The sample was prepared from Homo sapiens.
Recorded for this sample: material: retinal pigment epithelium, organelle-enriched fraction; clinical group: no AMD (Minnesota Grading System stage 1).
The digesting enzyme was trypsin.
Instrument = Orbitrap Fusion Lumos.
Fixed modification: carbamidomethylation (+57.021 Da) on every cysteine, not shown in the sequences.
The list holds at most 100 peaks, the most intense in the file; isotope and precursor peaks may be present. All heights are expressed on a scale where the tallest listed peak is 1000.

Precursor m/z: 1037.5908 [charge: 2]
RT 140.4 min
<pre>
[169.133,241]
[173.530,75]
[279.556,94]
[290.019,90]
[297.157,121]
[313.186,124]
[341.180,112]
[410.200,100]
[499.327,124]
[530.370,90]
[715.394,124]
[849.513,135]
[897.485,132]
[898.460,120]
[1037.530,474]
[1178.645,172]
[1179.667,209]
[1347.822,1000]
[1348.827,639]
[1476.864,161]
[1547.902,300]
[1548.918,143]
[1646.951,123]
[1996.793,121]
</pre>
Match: SGPVSVAEPPLVLLSEPLAAK (90%)
Modified residues: none
Monoisotopic mass: 2073.1722 Da
Precursor error: -2.5 ppm
Explained intensity: 59%
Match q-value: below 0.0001
Taxon: Homo sapiens
Measured neutral mass: 2073.167 Da
Order not shown by the fragments: S1-V4, P9-L14, S15-E16, P17-K21
Fragment annotation:
  499.33 y5+
  715.39 y7+
  1347.82 y13+
  1476.86 y14+
  1547.90 y15+
  1646.95 y16+
  341.18 b4+
  410.20 b5-H2O+
  313.19 a4+
  1348.83 y13+ 13C
  1548.92 y15+ 13C